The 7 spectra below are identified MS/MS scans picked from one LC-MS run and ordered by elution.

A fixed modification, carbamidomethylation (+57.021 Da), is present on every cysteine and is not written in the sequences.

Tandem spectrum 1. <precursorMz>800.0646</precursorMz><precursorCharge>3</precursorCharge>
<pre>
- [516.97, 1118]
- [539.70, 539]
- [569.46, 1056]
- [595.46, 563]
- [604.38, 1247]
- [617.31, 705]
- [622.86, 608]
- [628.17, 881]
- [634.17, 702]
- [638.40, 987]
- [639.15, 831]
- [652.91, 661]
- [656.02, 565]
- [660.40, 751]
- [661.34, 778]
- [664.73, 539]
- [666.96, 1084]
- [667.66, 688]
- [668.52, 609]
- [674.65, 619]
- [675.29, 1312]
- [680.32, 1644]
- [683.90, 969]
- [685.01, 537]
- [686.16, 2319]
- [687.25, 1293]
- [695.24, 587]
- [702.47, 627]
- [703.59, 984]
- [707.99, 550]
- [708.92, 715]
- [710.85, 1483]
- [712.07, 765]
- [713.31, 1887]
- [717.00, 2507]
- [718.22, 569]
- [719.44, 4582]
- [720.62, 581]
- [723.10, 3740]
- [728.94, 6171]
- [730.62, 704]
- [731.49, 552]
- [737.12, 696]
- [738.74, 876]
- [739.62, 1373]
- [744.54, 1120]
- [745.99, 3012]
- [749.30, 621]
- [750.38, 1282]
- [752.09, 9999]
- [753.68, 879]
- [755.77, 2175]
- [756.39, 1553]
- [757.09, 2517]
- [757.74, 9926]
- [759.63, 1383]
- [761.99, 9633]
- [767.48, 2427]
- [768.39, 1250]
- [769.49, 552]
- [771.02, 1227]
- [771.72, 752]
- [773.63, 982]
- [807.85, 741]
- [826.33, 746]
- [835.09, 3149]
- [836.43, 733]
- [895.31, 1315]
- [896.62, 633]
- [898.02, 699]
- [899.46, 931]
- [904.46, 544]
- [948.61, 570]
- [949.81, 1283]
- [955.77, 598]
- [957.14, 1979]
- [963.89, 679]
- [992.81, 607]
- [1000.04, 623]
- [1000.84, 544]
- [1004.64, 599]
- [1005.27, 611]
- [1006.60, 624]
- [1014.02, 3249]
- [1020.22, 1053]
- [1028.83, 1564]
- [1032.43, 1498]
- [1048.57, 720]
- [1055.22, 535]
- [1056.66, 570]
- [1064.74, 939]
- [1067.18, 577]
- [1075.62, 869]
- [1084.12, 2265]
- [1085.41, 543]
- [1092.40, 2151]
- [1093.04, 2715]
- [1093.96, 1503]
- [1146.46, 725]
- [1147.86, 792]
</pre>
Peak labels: 604.38 is y5, 767.48 is y6 +Y, 895.31 is y7 +Q, 1032.43 is y8 +H, 516.97 is y8++, 835.09 is y13++, 899.46 is y14++ +E, 728.94 is y18+++, 761.99 is y19+++ +V, 683.90 is b12++, 750.38 is y6-NH3, 713.31 is b7-NH3, 768.39 is y6 13C
Possible peptides:
  DVGTNNETHRKNHQYMGLRK | high
Backbone bonds with an ion: 8 of 19 | Observed mass: 2397.172 Da

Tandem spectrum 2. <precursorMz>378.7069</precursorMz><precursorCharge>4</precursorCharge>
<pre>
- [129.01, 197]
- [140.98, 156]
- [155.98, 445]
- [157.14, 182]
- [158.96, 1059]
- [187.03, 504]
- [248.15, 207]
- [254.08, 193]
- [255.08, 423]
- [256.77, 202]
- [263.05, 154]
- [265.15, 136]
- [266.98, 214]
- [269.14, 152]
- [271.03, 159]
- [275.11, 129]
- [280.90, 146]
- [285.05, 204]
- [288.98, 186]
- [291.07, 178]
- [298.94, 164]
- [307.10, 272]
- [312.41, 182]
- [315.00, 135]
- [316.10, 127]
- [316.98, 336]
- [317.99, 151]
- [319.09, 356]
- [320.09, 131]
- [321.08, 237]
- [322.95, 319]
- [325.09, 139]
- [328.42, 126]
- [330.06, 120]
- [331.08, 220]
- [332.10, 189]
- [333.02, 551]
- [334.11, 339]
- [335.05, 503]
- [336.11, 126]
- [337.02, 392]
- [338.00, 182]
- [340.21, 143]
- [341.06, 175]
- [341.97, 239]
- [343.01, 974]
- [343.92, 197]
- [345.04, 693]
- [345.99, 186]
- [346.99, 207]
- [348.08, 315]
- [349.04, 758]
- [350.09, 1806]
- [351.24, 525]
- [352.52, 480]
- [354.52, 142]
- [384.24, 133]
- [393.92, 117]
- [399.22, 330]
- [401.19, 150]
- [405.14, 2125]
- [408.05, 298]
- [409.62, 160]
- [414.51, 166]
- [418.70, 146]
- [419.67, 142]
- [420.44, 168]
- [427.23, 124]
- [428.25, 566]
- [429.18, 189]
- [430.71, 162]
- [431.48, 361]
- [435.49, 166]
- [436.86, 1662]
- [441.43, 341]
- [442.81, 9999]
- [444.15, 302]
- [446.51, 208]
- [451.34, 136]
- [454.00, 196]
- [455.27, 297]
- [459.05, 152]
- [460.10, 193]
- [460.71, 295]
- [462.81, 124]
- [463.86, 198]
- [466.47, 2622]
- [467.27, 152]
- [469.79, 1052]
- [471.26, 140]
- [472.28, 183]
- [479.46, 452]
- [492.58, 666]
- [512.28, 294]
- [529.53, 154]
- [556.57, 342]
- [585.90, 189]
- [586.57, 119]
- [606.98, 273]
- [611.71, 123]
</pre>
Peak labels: 155.98 is y1 +H, 255.08 is y2 +V, 405.14 is y10+++, 442.81 is y11+++ +L, 466.47 is y12+++ +A, 187.03 is b2 +DA, 158.96 is a2
Possible peptides:
  DALTKKDVEKEVH | high
Backbone bonds with an ion: 5 of 12 | Observed mass: 1510.798 Da

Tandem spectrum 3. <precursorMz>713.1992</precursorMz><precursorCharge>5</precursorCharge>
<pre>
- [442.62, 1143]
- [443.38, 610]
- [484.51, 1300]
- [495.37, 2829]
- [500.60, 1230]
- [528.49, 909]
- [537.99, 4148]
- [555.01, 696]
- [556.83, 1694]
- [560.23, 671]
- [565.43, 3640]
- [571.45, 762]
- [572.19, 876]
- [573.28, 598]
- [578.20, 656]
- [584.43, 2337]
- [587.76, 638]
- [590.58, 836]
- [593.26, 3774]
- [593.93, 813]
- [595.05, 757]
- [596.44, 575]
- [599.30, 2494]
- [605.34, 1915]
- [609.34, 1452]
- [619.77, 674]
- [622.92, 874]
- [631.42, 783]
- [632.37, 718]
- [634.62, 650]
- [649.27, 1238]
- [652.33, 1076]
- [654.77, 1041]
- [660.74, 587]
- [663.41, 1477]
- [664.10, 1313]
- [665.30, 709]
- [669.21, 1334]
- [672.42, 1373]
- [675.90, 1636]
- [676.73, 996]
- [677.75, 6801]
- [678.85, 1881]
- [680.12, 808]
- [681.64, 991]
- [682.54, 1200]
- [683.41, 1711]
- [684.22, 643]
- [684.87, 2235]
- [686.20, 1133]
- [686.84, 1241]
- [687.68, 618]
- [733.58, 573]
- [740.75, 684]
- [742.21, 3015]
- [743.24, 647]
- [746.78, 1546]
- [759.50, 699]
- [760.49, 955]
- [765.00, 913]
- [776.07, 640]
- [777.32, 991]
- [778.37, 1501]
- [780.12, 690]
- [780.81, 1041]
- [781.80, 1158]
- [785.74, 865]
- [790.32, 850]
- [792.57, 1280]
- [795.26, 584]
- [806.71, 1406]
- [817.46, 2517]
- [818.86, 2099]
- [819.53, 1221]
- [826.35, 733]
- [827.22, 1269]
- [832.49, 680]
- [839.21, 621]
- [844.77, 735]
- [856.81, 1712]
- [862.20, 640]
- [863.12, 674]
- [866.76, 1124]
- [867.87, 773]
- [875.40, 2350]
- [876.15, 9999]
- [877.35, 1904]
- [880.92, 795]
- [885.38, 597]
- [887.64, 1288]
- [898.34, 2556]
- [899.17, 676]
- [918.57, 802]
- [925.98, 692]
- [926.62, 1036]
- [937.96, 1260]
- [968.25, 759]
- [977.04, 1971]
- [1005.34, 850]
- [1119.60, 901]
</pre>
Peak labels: 631.42 is y6, 759.50 is y7 +K, 887.64 is y8 +K, 925.98 is y16++, 584.43 is b5, 677.75 is b11++, 742.21 is b12++ +E, 1005.34 is b17++
Possible peptides:
  DALRKRLVTYHEQTTPVVEFYKKKGKWAAV | high
Backbone bonds with an ion: 8 of 29 | Observed mass: 3560.960 Da

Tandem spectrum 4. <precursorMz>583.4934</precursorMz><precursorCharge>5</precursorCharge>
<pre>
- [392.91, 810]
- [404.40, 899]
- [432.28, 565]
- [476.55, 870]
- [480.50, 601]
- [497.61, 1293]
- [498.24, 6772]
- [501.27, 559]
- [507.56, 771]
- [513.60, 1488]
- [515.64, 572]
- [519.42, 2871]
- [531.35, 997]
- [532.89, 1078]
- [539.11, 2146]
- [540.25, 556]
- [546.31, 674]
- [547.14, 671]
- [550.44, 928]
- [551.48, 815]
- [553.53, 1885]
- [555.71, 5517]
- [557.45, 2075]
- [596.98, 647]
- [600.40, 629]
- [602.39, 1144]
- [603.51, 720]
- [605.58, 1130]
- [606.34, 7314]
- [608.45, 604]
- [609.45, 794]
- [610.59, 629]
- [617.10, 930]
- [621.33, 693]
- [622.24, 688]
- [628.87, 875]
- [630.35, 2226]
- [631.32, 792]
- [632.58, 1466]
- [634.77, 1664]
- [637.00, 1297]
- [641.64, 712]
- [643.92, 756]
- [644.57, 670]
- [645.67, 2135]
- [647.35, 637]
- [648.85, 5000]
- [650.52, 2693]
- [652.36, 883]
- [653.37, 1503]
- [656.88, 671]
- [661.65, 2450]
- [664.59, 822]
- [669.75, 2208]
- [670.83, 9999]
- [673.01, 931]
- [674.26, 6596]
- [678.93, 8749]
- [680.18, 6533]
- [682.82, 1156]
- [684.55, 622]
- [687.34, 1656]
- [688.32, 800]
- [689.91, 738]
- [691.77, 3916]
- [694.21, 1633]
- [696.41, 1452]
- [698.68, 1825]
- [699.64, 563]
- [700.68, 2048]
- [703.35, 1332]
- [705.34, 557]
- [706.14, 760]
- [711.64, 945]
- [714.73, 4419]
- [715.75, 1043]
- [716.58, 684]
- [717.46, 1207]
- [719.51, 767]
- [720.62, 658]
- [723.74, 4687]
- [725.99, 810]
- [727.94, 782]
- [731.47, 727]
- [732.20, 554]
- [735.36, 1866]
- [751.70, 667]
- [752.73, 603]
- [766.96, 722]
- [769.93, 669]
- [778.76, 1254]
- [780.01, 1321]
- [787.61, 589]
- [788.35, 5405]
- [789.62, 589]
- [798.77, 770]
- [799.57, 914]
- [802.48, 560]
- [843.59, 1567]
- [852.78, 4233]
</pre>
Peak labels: 432.28 is y4, 606.34 is y6 +SS, 719.51 is y7 +L, 670.83 is y12++, 617.10 is b5, 723.74 is b12++, 788.35 is b13++ +E, 852.78 is b14++ +E, 519.42 is y5 or y14+++, 680.18 is b11++ or y18+++
Possible peptides:
  DSNYHFLRPEVSEETDFKLSSTKAL | high
Backbone bonds with an ion: 7 of 24 | Observed mass: 2912.431 Da

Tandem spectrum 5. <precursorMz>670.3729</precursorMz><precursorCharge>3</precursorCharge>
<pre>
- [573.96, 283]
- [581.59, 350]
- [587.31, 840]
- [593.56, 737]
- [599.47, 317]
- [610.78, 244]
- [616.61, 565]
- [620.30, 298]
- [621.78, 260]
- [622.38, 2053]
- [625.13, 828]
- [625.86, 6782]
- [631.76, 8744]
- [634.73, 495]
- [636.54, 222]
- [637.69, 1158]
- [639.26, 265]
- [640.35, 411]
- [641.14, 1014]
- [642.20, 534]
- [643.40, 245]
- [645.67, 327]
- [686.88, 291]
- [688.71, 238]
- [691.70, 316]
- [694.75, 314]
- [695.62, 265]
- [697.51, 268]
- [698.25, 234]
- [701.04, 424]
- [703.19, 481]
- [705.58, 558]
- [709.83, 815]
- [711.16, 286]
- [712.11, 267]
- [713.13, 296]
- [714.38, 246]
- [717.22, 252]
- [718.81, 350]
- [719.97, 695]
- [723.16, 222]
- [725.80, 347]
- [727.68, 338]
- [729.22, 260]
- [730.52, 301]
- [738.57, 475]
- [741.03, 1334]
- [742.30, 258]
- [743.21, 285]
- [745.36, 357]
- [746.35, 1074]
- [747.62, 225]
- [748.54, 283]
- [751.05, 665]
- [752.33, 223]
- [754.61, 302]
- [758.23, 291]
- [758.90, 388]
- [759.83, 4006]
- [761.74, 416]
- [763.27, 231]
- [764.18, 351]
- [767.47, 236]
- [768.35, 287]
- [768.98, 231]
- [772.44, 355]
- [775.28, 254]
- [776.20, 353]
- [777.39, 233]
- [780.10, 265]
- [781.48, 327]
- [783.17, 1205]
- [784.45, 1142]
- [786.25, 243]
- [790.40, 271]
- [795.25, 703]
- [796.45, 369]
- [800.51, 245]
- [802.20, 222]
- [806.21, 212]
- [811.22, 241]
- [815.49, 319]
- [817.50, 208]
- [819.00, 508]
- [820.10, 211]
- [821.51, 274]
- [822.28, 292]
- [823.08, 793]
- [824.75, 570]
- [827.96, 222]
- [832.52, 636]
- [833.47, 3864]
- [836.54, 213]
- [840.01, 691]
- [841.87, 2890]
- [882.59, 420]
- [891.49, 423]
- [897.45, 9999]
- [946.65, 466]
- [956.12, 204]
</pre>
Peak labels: 759.83 is b13++, 897.45 is b15++ +FK
Possible peptides:
  DLFVVRGSMRQVEFKVV | fairly high
Backbone bonds with an ion: 2 of 16 | Observed mass: 2008.097 Da

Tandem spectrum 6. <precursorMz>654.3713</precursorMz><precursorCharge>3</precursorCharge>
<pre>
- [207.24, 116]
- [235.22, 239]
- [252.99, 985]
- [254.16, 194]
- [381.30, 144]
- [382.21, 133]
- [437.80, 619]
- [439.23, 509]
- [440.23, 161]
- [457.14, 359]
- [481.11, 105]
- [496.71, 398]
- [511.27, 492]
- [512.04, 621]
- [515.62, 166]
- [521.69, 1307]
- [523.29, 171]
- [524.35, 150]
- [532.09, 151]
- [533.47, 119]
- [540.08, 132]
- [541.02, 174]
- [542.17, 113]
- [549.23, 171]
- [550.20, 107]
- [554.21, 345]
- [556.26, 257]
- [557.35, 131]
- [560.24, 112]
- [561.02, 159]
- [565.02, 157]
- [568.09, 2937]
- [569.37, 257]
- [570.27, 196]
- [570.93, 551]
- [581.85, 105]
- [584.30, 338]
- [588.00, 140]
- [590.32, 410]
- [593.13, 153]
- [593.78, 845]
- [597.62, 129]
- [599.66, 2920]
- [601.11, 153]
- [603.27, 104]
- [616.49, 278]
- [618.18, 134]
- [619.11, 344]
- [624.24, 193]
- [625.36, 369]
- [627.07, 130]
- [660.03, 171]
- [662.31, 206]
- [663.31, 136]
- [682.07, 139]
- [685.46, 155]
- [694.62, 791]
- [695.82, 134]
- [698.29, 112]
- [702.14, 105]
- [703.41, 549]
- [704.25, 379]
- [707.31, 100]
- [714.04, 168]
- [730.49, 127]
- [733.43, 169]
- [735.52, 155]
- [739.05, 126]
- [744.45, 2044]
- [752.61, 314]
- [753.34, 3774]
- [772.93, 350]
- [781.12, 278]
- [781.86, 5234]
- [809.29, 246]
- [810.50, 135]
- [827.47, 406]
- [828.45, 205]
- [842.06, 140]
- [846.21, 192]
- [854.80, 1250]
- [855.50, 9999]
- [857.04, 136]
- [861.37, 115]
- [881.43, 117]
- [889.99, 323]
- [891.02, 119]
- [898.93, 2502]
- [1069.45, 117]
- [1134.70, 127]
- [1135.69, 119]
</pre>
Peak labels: 252.99 is y2 +SF, 457.14 is y4 +GF, 556.26 is y5 +V, 827.47 is y8 +PSS, 437.80 is b8++, 511.27 is b9++ +F, 568.09 is b10++ +L, 616.49 is b11++ +P, 703.41 is b13++ +SS, 753.34 is b14++ +V, 781.86 is b15++ +G, 521.69 is b15+++, 855.50 is b16++ +F, 898.93 is b17++ +S, 599.66 is b17+++, 439.23 is y4-H2O, 625.36 is y6-H2O, 593.78 is b17-NH3+++ or b17-H2O+++, 828.45 is y8 13C
Possible peptides:
  GRILIAHLFLPSSVGFSF | high
Backbone bonds with an ion: 9 of 17 | Observed mass: 1960.092 Da

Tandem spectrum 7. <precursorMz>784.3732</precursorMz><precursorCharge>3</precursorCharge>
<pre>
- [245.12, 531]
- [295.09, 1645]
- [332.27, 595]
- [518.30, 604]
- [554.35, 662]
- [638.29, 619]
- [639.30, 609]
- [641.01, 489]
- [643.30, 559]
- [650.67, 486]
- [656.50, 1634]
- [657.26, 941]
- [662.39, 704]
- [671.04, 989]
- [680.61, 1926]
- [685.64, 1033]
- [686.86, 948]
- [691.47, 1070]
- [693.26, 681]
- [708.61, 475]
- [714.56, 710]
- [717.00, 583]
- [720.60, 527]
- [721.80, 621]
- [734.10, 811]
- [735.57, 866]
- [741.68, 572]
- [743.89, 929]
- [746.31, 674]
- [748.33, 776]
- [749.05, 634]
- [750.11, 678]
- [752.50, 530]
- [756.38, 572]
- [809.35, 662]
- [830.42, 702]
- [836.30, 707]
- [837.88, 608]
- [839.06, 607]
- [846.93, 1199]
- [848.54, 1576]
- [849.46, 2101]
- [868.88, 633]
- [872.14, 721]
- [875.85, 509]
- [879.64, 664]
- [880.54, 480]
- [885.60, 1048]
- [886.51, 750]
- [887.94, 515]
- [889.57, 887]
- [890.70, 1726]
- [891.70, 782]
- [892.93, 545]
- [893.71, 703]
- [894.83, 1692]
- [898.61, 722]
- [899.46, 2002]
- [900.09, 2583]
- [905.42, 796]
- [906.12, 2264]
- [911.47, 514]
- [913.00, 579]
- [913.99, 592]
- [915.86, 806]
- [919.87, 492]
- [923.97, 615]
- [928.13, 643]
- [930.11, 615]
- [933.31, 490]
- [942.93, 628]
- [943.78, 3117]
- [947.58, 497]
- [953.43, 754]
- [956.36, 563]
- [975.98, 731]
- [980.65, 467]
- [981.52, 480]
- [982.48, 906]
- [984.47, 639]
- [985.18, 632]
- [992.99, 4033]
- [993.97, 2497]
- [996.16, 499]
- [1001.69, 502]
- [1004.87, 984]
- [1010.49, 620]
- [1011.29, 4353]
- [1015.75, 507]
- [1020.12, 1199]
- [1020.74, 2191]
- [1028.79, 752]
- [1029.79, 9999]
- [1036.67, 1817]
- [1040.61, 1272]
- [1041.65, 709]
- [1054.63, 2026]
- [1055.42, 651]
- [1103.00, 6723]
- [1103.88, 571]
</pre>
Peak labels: 295.09 is y2 +FE, 554.35 is y5 +STA, 848.54 is y16++, 245.12 is b2 +DE, 332.27 is b3 +S, 1103.00 is b21++, 890.70 is b17-H2O++, 1020.12 is b20-H2O++, 899.46 is b17++ or a9, 1040.61 is y9 or b10
Possible peptides:
  DESPINPSSITGLGKDWSTAFE | high
Backbone bonds with an ion: 6 of 21 | Observed mass: 2350.098 Da

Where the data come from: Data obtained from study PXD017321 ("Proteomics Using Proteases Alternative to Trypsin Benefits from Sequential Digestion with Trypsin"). The sample analysed here came from Schizosaccharomyces pombe OY26. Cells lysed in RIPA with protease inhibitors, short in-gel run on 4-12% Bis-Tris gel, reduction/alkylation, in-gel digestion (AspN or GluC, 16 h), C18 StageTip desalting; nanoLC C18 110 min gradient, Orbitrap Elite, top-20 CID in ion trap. Recorded for this sample: strain: oy26; material: whole cell lysate; extract: in-gel digest with AspN. Peptides were produced with Asp-N as the protease. Instrument used: LTQ Orbitrap Elite. Fragmentation used: CID. MS2 resolution: low (0.5 m/z tolerance).